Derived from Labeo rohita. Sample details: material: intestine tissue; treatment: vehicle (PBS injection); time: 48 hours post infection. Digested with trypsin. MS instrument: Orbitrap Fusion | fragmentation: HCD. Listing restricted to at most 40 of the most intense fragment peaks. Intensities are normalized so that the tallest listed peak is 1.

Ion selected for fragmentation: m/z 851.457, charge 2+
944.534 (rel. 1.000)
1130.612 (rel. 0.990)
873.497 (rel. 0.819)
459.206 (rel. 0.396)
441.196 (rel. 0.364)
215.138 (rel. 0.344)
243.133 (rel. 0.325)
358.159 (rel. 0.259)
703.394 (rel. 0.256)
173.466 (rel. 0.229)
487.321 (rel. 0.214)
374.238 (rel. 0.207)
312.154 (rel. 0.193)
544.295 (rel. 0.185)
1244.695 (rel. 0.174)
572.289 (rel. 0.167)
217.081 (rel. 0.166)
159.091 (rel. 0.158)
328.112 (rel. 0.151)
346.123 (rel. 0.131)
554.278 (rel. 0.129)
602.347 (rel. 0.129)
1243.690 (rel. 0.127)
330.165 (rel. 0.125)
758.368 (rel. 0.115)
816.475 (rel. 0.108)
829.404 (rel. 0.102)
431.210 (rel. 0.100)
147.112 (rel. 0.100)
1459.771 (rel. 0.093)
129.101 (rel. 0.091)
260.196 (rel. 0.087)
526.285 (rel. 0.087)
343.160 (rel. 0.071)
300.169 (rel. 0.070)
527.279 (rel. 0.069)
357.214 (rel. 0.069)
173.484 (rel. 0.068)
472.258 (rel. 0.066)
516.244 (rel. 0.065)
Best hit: LEDTLWAGLTDLNIK [almost certain]
Modified residues: none
Formula: C77H124N18O25
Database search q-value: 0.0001
Measured neutral mass: 1700.899 Da
Peak assignments:
944.534 (rel. 1.000) y9
1130.612 (rel. 0.990) y10
873.497 (rel. 0.819) y8
459.206 (rel. 0.396) b4
441.196 (rel. 0.364) b4-H2O
215.138 (rel. 0.344) a2
243.133 (rel. 0.325) b2
358.159 (rel. 0.259) b3
703.394 (rel. 0.256) y6
173.466 (rel. 0.229) ?
487.321 (rel. 0.214) y4
374.238 (rel. 0.207) y3
312.154 (rel. 0.193) ?
544.295 (rel. 0.185) a5
1244.695 (rel. 0.174) y11 isotope
572.289 (rel. 0.167) b5
217.081 (rel. 0.166) internal DT
159.091 (rel. 0.158) imm W
328.112 (rel. 0.151) internal EDT-H2O
346.123 (rel. 0.131) internal EDT
554.278 (rel. 0.129) b5-H2O
602.347 (rel. 0.129) y5
1243.690 (rel. 0.127) y11
330.165 (rel. 0.125) a3
758.368 (rel. 0.115) b6
816.475 (rel. 0.108) y7
829.404 (rel. 0.102) b7
431.210 (rel. 0.100) a4
147.112 (rel. 0.100) y1
1459.771 (rel. 0.093) y13
129.101 (rel. 0.091) y1-H2O
260.196 (rel. 0.087) y2
526.285 (rel. 0.087) ?
343.160 (rel. 0.071) internal DLN
300.169 (rel. 0.070) internal LW
527.279 (rel. 0.069) ?
357.214 (rel. 0.069) y3-NH3
173.484 (rel. 0.068) ?
472.258 (rel. 0.066) ?
516.244 (rel. 0.065) internal DTLW